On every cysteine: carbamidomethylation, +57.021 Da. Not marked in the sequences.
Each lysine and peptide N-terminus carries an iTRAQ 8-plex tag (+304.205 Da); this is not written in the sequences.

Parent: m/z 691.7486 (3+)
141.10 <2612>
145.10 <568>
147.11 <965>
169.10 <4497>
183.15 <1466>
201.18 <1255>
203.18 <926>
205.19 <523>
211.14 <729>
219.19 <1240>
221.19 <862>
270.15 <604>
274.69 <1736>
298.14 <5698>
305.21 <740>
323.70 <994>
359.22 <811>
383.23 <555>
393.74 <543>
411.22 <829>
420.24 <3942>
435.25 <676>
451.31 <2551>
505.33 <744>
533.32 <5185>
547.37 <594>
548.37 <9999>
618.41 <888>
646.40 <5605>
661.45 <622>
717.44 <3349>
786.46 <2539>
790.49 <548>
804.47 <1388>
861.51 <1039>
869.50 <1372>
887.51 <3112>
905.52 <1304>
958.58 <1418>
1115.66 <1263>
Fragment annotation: 451.31 = y(1) +K, 548.37 = y(2) +P, 274.69 = y(2)(2+), 661.45 = y(3) +L, 790.49 = y(4) +E, 958.58 = y(6) +PA, 420.24 = b(1) +D, 533.32 = b(2) +L, 646.40 = b(3) +L, 717.44 = b(4) +A, 804.47 = b(5) +S, 905.52 = b(6) +T, 1115.66 = b(8) +PL, 786.46 = b(5)-H2O, 887.51 = b(6)-H2O, 505.33 = a(2), 618.41 = a(3), 141.10 = int(PA-CO), 169.10 = int(PA), 183.15 = int(PL-CO), 211.14 = int(PL), 298.14 = int(PAE), 411.22 = int(LPAE), 305.21 = tag ion
Assignment: DLLASTPLPAELPK
Confidence in the match: very strong, 99%
Could also be: -
Modifications: only the fixed ones
Monoisotopic mass: 2072.2343 Da
Precursor error: -5.0 ppm
Matched intensity: 82%
Backbone bonds with an ion: 11 of 13
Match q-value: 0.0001
Neutral mass: 2072.224 Da

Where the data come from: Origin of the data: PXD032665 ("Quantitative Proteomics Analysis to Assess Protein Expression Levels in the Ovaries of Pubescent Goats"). Taxon: Capra hircus. The sample: strain: Anhui white goat; material: ovary; itraq mix: prepubertal and pubertal ovaries. Cleavage enzyme: trypsin. The peptides were measured on Q Exactive HF.